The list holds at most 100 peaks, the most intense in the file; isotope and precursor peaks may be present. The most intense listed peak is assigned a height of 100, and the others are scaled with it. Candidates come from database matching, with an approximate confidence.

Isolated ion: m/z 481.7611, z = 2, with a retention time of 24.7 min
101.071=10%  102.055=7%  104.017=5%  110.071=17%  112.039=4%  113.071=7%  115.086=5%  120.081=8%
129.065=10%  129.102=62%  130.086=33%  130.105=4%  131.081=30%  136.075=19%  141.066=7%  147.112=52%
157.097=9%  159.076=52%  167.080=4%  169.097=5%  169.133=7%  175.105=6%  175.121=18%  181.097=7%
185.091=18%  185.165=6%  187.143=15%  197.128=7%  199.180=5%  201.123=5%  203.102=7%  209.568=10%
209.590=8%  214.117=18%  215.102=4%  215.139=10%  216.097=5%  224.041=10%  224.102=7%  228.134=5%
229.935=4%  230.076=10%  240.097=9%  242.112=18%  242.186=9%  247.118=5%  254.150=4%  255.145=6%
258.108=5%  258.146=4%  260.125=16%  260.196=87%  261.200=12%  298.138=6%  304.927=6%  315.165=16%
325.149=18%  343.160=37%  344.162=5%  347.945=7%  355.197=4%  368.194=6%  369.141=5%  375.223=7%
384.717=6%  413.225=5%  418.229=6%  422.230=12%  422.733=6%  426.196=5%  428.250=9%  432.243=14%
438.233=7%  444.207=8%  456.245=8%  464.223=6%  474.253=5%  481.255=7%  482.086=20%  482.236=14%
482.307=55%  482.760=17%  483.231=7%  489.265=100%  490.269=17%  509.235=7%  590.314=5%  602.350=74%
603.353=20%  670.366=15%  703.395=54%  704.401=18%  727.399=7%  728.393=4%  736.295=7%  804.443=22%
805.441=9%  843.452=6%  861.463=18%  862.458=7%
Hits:
1) TGTTLGGDLK | 99%
PTMs: none; Monoisotopic mass: 961.5080 Da; Precursor error: -0.4 ppm; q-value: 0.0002; Neutral mass: 961.508 Da
Explained peaks:
129.10: y1-H2O
130.09: y1-NH3
130.11: y1-H2O M+1
131.08: a2
141.07: b2-H2O
147.11: y1
159.08: b2
175.11: int(TT-CO)
185.09: int(TT-H2O)
187.14: int(TL-CO)
197.13: int(TL-H2O)
203.10: int(TT)
215.14: int(TL)
228.13: int(LGG)
230.08: int(GGD)
242.11: b3-H2O
242.19: y2-H2O
260.13: b3
260.20: y2
261.20: y2 M+1
343.16: b4-H2O
344.16: b4-H2O M+1
375.22: y3
422.23: y9-H2O++
422.73: y9-H2O++ M+1
432.24: y4
456.25: b5-H2O
474.25: b5
489.27: y5
490.27: y5 M+1
602.35: y6
603.35: y6 M+1
703.40: y7
704.40: y7 M+1
804.44: y8
805.44: y8 M+1
843.45: y9-H2O
861.46: y9
862.46: y9 M+1

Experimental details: enzyme=trypsin. Measurements were performed with Q Exactive HF as the instrument.